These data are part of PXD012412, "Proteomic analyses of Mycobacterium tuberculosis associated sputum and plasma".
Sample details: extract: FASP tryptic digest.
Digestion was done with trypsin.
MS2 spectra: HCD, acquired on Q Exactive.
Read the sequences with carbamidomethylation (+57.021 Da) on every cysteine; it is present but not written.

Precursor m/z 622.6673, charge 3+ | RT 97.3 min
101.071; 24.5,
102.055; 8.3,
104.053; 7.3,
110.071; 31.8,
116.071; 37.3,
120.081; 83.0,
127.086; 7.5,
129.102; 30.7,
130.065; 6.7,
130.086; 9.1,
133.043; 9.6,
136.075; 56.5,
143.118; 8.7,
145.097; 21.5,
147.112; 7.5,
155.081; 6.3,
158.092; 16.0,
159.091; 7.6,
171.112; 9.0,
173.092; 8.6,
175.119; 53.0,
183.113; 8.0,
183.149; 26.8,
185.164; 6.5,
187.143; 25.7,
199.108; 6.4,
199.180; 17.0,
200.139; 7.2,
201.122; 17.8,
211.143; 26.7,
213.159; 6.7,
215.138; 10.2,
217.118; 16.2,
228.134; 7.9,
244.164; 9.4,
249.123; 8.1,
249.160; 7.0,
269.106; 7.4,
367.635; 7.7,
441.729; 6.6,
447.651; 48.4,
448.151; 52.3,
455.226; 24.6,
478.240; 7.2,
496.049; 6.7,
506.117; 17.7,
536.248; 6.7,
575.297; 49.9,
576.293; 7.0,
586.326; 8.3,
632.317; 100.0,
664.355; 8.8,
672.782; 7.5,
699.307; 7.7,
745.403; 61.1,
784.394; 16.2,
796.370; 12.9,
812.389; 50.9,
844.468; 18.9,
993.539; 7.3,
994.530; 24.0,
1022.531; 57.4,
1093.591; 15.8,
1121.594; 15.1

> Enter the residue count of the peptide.
A total of 16 residues.

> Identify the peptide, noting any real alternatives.
TYRDYLPLVLGPTAMR
Probability correct: 0.99

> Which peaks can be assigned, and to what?
104.053 is immonium M; 127.086 is int GP-CO; 136.075 is immonium Y; 143.118 is int LG-CO; 145.097 is int TA-CO; 155.081 is int GP; 158.092 is y1-NH3; 171.112 is int LG; 173.092 is int TA; 175.119 is y1; 183.149 is int LP-CO; 185.164 is int LV-CO; 199.108 is int PT; 211.143 is int LP; 213.159 is int LV; 455.226 is b7++; 478.240 is y4; 536.248 is b4; 575.297 is y5; 632.317 is y6; 699.307 is b5; 745.403 is y7; 784.394 is a6; 812.389 is b6; 844.468 is y8; 994.530 is a8; 1022.531 is b8; 1121.594 is b9

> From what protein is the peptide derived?
Myeloperoxidase (MPO, P05164, Homo sapiens), residues 458 to 473.

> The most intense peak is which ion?
Ion: y6. m/z: 632.317. Corresponds to the last 6 residues (GPTAMR), charge 1+.

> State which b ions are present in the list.
b4, b5, b6, b7, b8 and b9.

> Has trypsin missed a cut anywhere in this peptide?
The chain stayed uncut after R3, which makes 1.